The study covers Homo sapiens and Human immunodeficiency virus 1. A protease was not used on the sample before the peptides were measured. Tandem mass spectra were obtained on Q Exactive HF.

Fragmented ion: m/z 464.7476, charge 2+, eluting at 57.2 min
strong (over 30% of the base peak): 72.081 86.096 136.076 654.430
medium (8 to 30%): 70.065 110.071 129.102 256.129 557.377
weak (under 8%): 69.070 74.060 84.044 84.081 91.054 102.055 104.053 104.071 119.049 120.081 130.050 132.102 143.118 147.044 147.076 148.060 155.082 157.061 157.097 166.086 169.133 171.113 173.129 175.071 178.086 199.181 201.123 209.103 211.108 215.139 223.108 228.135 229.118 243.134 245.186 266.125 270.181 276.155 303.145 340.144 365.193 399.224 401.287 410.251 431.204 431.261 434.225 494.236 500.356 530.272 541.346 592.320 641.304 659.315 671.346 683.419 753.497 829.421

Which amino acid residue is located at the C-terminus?
That is phenylalanine (F).

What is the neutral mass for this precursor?
(m/z − 1.00728) × 2 = 927.481 Da.

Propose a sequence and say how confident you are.
VGIEVGAHF
Posterior probability: 0.99

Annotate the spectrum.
{"imm V": 72.08, "imm E-H2O": 84.04, "imm L/I": 86.10, "imm E": 102.06, "imm H": 110.07, "imm F": 120.08, "a2": 129.10, "int GI-CO": 143.12, "b2": 157.10, "y1": 166.09, "int GI": 171.11, "int EV-CO": 201.12, "int AH": 209.10, "int EV-H2O": 211.11, "int IE-CO": 215.14, "int VGA": 228.14, "int EV": 229.12, "int IE": 243.13, "int GAH": 266.13, "b3": 270.18, "y2": 303.15, "int VGAH": 365.19, "b4": 399.22, "y4": 431.20, "y5": 530.27, "y6-H2O": 641.30, "y6": 659.32, "y8": 829.42}

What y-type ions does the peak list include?
y1, y2, y4, y5, y6 and y8.